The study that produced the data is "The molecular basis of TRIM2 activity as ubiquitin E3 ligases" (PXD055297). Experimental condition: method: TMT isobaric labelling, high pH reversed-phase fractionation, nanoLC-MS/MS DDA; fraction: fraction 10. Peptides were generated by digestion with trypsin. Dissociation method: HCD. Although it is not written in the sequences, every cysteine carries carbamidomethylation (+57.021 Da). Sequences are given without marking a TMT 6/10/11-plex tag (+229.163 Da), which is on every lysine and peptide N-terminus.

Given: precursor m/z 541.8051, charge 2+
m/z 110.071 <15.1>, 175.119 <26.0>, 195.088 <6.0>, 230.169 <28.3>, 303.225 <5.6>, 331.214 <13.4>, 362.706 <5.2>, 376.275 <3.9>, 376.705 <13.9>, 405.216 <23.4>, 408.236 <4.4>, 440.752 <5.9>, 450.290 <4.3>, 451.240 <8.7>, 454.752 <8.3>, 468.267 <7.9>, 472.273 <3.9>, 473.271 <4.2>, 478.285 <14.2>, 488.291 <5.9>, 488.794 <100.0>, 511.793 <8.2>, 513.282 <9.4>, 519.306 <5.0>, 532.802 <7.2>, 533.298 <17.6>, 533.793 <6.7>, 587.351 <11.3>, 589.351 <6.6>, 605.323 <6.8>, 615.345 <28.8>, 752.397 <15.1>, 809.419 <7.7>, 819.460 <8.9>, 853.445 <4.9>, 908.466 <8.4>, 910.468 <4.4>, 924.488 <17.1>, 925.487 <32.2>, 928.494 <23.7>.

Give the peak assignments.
{"175.119": "y(1)", "468.267": "y(4)", "605.323": "y(5)", "331.214": "b(1)", "478.285": "b(2)", "615.345": "b(3)", "752.397": "b(4)", "376.705": "b(4) 2+", "809.419": "b(5)", "405.216": "b(5) 2+", "454.752": "b(6) 2+", "451.240": "y(4)-NH3", "303.225": "a(1)", "450.290": "a(2)", "587.351": "a(3)", "532.802": "precursor-H2O 2+", "533.298": "precursor-NH3 2+", "195.088": "internal HG", "110.071": "immonium H", "230.169": "cleaved tag"}

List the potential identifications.
TFHHGVR, confident, 98%

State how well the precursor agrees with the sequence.
m/z calculated: 541.8065. Resulting error: -2.5 ppm.

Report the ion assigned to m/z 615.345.
Ion: b(3). m/z: 615.345. Corresponds to the first 3 residues (TFH), charge 1+.

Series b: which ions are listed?
b1, b2, b3, b4, b5 and b6.

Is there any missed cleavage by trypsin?
There are none.